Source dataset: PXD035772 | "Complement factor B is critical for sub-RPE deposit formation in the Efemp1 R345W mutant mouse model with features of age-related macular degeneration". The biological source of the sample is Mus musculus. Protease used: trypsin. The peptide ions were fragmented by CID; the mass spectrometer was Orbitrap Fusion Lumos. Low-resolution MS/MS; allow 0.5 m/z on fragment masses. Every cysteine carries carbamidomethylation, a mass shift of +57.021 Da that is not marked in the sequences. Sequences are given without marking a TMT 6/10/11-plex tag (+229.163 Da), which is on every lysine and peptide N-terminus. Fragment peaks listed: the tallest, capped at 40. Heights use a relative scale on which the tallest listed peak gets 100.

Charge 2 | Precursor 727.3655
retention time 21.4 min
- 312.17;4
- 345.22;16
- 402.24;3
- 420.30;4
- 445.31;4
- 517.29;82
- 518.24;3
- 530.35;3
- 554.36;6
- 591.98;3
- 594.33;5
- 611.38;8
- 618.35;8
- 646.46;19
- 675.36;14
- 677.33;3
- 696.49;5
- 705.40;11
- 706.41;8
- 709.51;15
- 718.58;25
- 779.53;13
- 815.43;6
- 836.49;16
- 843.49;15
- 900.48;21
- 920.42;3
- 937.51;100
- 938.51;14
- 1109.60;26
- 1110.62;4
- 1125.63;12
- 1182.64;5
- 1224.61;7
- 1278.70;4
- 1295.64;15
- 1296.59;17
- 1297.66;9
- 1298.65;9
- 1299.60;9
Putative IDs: {"DGDTGPAGPQGPR": "high, 99%"}
Mods: only the fixed ones
Calculated mass: 1452.7160 Da
Mass error: +0.3 ppm
Explained intensity: 74%
Backbone bonds with an ion: 9 of 12
Source protein: Collagen, type XXII, alpha 1 (Col22a1, E9Q7P1)
Protein positions: 1295-1307
Species: Mus musculus
Ion assignments:
- 937.51: y10
- 517.29: b3
- 1109.60: y12
- 718.58: precursor-H2O++
- 900.48: b8
- 345.22: b1
- 836.49: y9
- 843.49: b7
- 938.51: y10 isotope
- 675.36: b5
- 779.53: y8
- 1125.63: b10
- 611.38: y6
- 618.35: b4
- 554.36: y5
- 815.43: a7
- 1182.64: b11
- 594.33: y6-NH3
- 1110.62: y12 isotope
- 312.17: y3-NH3
- 402.24: b2
- 920.42: y10-NH3
- 518.24: b3 isotope